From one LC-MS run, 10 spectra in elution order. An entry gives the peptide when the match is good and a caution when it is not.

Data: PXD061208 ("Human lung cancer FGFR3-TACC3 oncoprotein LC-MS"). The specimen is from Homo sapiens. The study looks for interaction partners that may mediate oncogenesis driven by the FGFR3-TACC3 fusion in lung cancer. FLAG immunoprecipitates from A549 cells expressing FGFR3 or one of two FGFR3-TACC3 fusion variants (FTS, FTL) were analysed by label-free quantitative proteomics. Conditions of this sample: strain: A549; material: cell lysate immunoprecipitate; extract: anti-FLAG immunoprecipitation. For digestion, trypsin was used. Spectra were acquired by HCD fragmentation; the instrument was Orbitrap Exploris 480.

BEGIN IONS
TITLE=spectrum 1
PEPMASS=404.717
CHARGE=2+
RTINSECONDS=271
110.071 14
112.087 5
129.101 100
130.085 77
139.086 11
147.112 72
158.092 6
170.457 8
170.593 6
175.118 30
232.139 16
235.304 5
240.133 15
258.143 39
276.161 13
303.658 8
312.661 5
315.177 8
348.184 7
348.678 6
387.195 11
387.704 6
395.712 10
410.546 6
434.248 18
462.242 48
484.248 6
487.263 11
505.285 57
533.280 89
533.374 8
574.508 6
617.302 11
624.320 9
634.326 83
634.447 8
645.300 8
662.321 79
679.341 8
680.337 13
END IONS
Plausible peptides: unknown

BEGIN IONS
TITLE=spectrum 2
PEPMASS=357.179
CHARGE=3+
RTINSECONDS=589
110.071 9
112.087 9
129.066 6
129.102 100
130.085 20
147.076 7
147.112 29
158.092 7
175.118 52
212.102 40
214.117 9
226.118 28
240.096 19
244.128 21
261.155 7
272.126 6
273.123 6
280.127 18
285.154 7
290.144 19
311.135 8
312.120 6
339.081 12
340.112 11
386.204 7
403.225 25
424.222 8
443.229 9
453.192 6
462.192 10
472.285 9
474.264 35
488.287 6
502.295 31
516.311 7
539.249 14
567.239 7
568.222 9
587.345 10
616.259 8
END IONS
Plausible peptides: unassigned

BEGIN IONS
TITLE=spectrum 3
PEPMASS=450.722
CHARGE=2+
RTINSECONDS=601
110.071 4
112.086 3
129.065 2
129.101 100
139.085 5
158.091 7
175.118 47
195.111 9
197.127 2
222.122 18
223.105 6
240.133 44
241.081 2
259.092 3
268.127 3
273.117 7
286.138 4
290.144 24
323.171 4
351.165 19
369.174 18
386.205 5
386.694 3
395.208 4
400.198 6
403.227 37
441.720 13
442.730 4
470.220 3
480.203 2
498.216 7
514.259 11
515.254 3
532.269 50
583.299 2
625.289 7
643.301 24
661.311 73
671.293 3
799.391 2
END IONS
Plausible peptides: no peptide assigned

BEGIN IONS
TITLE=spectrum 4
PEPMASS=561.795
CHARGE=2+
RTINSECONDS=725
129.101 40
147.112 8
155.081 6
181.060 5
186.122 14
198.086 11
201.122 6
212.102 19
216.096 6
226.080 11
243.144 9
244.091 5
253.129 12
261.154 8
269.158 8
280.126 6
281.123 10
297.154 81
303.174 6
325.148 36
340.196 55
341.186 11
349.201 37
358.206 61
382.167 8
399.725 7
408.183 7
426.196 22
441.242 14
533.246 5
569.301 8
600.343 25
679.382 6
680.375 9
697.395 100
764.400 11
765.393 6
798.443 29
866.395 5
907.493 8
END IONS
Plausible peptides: no peptide assigned

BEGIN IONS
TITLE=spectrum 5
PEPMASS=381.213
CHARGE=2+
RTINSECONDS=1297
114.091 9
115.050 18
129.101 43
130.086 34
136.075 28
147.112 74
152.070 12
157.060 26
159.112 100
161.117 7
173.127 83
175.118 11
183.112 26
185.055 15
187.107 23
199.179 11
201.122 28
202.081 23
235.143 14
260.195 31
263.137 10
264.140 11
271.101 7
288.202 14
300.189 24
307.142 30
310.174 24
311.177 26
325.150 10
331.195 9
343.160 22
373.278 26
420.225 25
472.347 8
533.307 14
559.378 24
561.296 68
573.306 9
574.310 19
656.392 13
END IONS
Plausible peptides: unidentified

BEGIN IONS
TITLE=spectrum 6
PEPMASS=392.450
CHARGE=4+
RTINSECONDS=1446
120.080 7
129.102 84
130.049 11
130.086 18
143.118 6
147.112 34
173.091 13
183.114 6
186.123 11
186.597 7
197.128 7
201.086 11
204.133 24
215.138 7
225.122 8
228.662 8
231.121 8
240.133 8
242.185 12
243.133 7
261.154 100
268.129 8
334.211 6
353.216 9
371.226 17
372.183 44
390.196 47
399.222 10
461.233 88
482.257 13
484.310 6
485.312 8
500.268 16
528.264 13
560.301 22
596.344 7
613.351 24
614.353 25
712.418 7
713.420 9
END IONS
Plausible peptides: unidentified
Seems to contain ions of: LKELEVAEGGK [z=3] - y(1) 147.112, y(2) 204.133, b(2) 242.185, y(3) 261.154, b(3) 371.226, y(4) 390.196, y(5) 461.233, b(4) 484.310, y(6) 560.301, b(5) 613.351

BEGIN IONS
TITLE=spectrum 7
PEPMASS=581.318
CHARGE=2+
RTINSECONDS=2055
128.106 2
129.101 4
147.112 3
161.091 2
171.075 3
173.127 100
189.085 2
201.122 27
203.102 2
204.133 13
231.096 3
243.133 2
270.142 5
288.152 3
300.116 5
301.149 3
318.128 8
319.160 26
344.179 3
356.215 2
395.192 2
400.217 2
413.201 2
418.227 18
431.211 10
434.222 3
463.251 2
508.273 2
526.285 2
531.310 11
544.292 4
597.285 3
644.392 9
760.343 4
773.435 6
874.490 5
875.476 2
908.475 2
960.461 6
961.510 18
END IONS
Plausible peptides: unidentified

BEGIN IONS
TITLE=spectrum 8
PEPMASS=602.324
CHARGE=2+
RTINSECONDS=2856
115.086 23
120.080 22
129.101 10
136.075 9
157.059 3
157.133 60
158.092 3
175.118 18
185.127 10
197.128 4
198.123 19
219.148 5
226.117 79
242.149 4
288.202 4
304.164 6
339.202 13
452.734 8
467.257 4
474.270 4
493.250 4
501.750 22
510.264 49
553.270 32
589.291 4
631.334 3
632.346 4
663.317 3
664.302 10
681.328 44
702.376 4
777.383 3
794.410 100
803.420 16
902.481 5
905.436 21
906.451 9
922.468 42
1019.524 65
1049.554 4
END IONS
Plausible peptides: no peptide assigned

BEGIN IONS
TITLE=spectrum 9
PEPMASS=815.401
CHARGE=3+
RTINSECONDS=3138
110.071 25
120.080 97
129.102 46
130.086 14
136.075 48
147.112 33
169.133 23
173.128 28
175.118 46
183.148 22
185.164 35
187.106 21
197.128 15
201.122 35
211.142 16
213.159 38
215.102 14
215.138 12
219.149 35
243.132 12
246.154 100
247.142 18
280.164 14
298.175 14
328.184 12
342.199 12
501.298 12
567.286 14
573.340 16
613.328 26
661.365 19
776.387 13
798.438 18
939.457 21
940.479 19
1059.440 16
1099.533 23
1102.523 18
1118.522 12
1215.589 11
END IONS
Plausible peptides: {"FVLC[Carbamidomethyl]RPQLAEQYYDMLIER": "highly likely, 90%"}
Monoisotopic mass: 2443.2028 Da | Explained intensity: 33% | Bonds covered: 6 of 18 | Order not fixed by the main ion series: F1-V2, L3-Q11, M15-E18
Marked peaks:
* 120.080 = imm F
* 136.075 = imm Y
* 175.118 = y(1)
* 219.149 = a(2)
* 247.142 = b(2)
* 661.365 = y(5)
* 776.387 = y(6)
* 939.457 = y(7)
* 1099.533 = y(17)^2
* 1102.523 = y(8)

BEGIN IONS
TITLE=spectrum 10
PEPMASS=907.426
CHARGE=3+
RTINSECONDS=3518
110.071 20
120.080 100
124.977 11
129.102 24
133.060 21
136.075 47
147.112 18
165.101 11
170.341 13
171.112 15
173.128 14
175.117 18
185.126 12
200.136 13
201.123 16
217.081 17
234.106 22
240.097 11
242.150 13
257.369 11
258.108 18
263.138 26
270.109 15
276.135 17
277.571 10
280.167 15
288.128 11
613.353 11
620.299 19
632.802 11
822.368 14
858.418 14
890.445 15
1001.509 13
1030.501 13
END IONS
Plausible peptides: unknown